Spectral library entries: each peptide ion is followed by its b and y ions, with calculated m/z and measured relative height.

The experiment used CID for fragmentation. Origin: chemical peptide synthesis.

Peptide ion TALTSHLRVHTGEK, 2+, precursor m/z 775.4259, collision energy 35
pic 333.18 / 11 (y3+),
pic 413.73 / 2 (y7++),
pic 434.22 / 27 (y4+),
pic 490.29 / 4 (b9++),
pic 538.80 / 4 (y9++),
pic 558.82 / 11 (b10++),
pic 571.28 / 20 (y5+),
pic 582.32 / 13 (y10++),
pic 609.34 / 9 (b11++),
pic 611.31 / 13 (b6+),
pic 632.84 / 16 (y11++),
pic 637.85 / 7 (b12++),
pic 670.35 / 18 (y6+),
pic 689.38 / 27 (y12++),
pic 702.37 / 100 (b13++),
pic 724.40 / 16 (b7+),
pic 826.45 / 24 (y7+),
pic 880.50 / 20 (b8+),
pic 939.54 / 18 (y8+),
pic 979.57 / 27 (b9+),
pic 1076.60 / 18 (y9+),
pic 1116.63 / 36 (b10+),
pic 1163.63 / 9 (y10+),
pic 1217.67 / 9 (b11+),
pic 1264.68 / 9 (y11+),
pic 1274.70 / 4 (b12+),
pic 1403.74 / 2 (b13+)

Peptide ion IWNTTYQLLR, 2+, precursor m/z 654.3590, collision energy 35
pic 288.20 / 9 (y2+),
pic 300.17 / 33 (b2+),
pic 401.29 / 10 (y3+),
pic 414.21 / 9 (b3+),
pic 504.78 / 1 (y8++),
pic 515.26 / 10 (b4+),
pic 529.35 / 18 (y4+),
pic 597.82 / 26 (y9++),
pic 616.31 / 12 (b5+),
pic 692.41 / 43 (y5+),
pic 779.37 / 4 (b6+),
pic 793.46 / 27 (y6+),
pic 894.50 / 30 (y7+),
pic 907.43 / 4 (b7+),
pic 1008.55 / 100 (y8+),
pic 1020.51 / 8 (b8+),
pic 1133.60 / 12 (b9+),
pic 1194.63 / 2 (y9+)

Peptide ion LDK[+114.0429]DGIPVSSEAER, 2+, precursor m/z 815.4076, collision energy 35
pic 375.20 / 2 (y3+),
pic 471.26 / 4 (b3+),
pic 504.24 / 1 (y4+),
pic 586.28 / 6 (b4+),
pic 591.27 / 3 (y5+),
pic 643.30 / 3 (b5+),
pic 678.31 / 12 (y6+),
pic 701.35 / 13 (y12++),
pic 728.35 / 2 (b13++),
pic 756.39 / 58 (b6+),
pic 758.87 / 5 (y13++),
pic 777.37 / 2 (y7+),
pic 874.43 / 100 (y8+),
pic 952.51 / 6 (b8+),
pic 987.51 / 3 (y9+),
pic 1039.54 / 1 (b9+),
pic 1044.53 / 11 (y10+),
pic 1159.56 / 5 (y11+),
pic 1255.62 / 1 (b11+),
pic 1455.70 / 2 (b13+)

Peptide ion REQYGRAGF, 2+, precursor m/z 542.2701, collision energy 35
pic 166.09 / 43 (y1+),
pic 223.11 / 95 (y2+),
pic 286.15 / 16 (b2+),
pic 294.14 / 2 (y3+),
pic 335.67 / 5 (y6++),
pic 395.70 / 34 (b6++),
pic 399.70 / 7 (y7++),
pic 414.21 / 14 (b3+),
pic 431.22 / 20 (b7++),
pic 450.25 / 36 (y4+),
pic 459.73 / 100 (b8++),
pic 464.22 / 9 (y8++),
pic 507.27 / 7 (y5+),
pic 577.27 / 9 (b4+),
pic 634.29 / 11 (b5+),
pic 670.33 / 9 (y6+),
pic 798.39 / 18 (y7+),
pic 861.43 / 73 (b7+),
pic 918.45 / 30 (b8+),
pic 927.43 / 16 (y8+)

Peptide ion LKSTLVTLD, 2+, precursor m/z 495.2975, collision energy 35
pic 215.64 / 38 (b4++),
pic 242.19 / 8 (b2+),
pic 247.13 / 14 (y2+),
pic 329.22 / 5 (b3+),
pic 348.18 / 55 (y3+),
pic 372.24 / 2 (b7++),
pic 428.78 / 26 (b8++),
pic 430.27 / 11 (b4+),
pic 438.76 / 4 (y8++),
pic 447.24 / 29 (y4+),
pic 543.35 / 31 (b5+),
pic 560.33 / 8 (y5+),
pic 642.42 / 100 (b6+),
pic 661.38 / 8 (y6+),
pic 743.47 / 32 (b7+),
pic 748.41 / 12 (y7+),
pic 856.55 / 21 (b8+),
pic 876.50 / 3 (y8+)

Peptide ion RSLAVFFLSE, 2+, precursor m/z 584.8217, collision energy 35
pic 235.09 / 43 (y2+),
pic 244.14 / 1 (b2+),
pic 348.18 / 19 (y3+),
pic 357.22 / 3 (b3+),
pic 411.24 / 14 (b7++),
pic 428.26 / 8 (b4+),
pic 467.78 / 57 (b8++),
pic 495.24 / 30 (y4+),
pic 511.30 / 88 (b9++),
pic 527.33 / 72 (b5+),
pic 642.31 / 57 (y5+),
pic 674.40 / 40 (b6+),
pic 741.38 / 7 (y6+),
pic 812.42 / 2 (y7+),
pic 821.47 / 49 (b7+),
pic 934.55 / 100 (b8+),
pic 1021.58 / 28 (b9+)

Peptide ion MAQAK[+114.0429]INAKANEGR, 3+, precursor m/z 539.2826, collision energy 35
pic 175.12 / 5 (y1+),
pic 203.08 / 6 (b2+),
pic 232.14 / 6 (y2+),
pic 331.14 / 7 (b3+),
pic 337.68 / 3 (y6++),
pic 373.20 / 2 (y7++),
pic 402.18 / 4 (b4+),
pic 430.22 / 9 (y8++),
pic 471.74 / 17 (b8++),
pic 475.23 / 3 (y4+),
pic 486.76 / 22 (y9++),
pic 546.26 / 7 (y5+),
pic 607.83 / 38 (y10++),
pic 628.33 / 1 (b11++),
pic 643.35 / 100 (y11++),
pic 674.36 / 1 (y6+),
pic 692.85 / 4 (b12++),
pic 707.38 / 79 (y12++),
pic 742.90 / 26 (y13++),
pic 745.40 / 1 (y7+),
pic 757.40 / 2 (b6+),
pic 859.44 / 1 (y8+),
pic 942.48 / 1 (b8+)

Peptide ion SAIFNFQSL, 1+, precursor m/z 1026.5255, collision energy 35
pic 419.23 / 2 (b4+),
pic 494.26 / 17 (y4+),
pic 533.27 / 27 (b5+),
pic 608.30 / 31 (y5+),
pic 680.34 / 75 (b6+),
pic 755.37 / 71 (y6+),
pic 808.40 / 69 (b7+),
pic 868.46 / 44 (y7+),
pic 895.43 / 100 (b8+)

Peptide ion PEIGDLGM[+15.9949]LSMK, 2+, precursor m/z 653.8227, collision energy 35
pic 227.10 / 42 (b2+),
pic 278.15 / 2 (y2+),
pic 340.19 / 20 (b3+),
pic 365.19 / 6 (y3+),
pic 397.21 / 6 (b4+),
pic 478.27 / 5 (y4+),
pic 512.24 / 49 (b5+),
pic 540.78 / 9 (y10++),
pic 605.30 / 2 (y11++),
pic 625.32 / 26 (b6+),
pic 682.34 / 55 (b7+),
pic 795.41 / 63 (y7+),
pic 829.38 / 3 (b8+),
pic 910.44 / 15 (y8+),
pic 942.46 / 3 (b9+),
pic 967.46 / 80 (y9+),
pic 1029.49 / 5 (b10+),
pic 1080.54 / 100 (y10+),
pic 1160.53 / 5 (b11+),
pic 1209.59 / 9 (y11+)

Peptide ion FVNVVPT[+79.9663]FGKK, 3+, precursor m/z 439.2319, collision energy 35
pic 240.15 / 2 (y4++),
pic 247.14 / 25 (b2+),
pic 330.66 / 5 (y5++),
pic 332.23 / 3 (y3+),
pic 361.19 / 9 (b3+),
pic 379.19 / 24 (y6++),
pic 428.72 / 11 (y7++),
pic 460.26 / 17 (b4+),
pic 478.25 / 7 (y8++),
pic 479.30 / 1 (y4+),
pic 535.28 / 100 (y9++),
pic 559.32 / 6 (b5+),
pic 585.29 / 8 (b10++),
pic 660.31 / 3 (y5+),
pic 757.36 / 26 (y6+),
pic 856.43 / 5 (y7+)

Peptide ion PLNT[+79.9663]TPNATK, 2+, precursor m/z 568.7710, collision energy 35
pic 211.14 / 10 (b2+),
pic 248.16 / 4 (y2+),
pic 319.20 / 2 (y3+),
pic 325.19 / 10 (b3+),
pic 433.24 / 1 (y4+),
pic 506.20 / 5 (b4+),
pic 520.24 / 100 (y9++),
pic 530.29 / 34 (y5+),
pic 607.25 / 2 (b5+),
pic 631.34 / 40 (y6+),
pic 812.35 / 2 (y7+),
pic 818.34 / 1 (b7+),
pic 889.38 / 2 (b8+),
pic 926.40 / 12 (y8+),
pic 1039.48 / 2 (y9+)

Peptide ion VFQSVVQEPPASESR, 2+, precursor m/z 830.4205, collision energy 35
pic 262.15 / 1 (y2+),
pic 375.20 / 3 (b3+),
pic 391.19 / 1 (y3+),
pic 462.23 / 1 (b4+),
pic 478.23 / 5 (y4+),
pic 561.30 / 8 (b5+),
pic 643.32 / 2 (y12++),
pic 646.32 / 3 (y6+),
pic 660.37 / 7 (b6+),
pic 707.35 / 3 (y13++),
pic 743.37 / 100 (y7+),
pic 788.43 / 8 (b7+),
pic 872.41 / 23 (y8+),
pic 917.47 / 42 (b8+),
pic 1000.47 / 22 (y9+),
pic 1014.53 / 1 (b9+),
pic 1099.54 / 40 (y10+),
pic 1182.62 / 4 (b11+),
pic 1198.61 / 2 (y11+),
pic 1269.65 / 1 (b12+),
pic 1285.64 / 3 (y12+)